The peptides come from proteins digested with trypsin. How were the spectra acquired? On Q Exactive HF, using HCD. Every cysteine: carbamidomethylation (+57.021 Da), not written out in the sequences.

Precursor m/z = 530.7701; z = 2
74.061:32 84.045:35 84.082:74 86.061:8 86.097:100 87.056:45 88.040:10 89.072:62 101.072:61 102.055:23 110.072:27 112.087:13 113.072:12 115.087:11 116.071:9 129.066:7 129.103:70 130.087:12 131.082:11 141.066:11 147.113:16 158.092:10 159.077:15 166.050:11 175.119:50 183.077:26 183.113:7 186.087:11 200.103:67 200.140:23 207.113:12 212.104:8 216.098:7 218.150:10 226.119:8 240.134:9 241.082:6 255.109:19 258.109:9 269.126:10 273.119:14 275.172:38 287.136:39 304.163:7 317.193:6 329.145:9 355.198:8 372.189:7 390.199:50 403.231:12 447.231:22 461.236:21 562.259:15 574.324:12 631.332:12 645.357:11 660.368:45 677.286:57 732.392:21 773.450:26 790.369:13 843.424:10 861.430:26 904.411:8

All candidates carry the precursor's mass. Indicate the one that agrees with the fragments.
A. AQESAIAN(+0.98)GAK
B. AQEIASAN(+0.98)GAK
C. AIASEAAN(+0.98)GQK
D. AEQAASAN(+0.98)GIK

A, i.e. AQESAIAN(+0.98)GAK. Count of matched b and y ions: 11 for A, 9 for B, 2 for C and 3 for D.

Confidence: firm
Peak identities: E-H2O immonium 84.045; K-NH3 immonium 84.082; L/I immonium 86.097; Q immonium 101.072; E immonium 102.055; y_1-H2O 129.103; y_1-NH3 130.087; y_1 147.113; b_2-NH3 183.077; b_2 200.103; y_2-H2O 200.140; y_2 218.150; y_3 275.172; b_3 329.145; y_4-H2O 372.189; y_4 390.199; y_5 461.236; y_6 574.324; y_7 645.357; y_8 732.392; y_9-H2O 843.424; y_9 861.430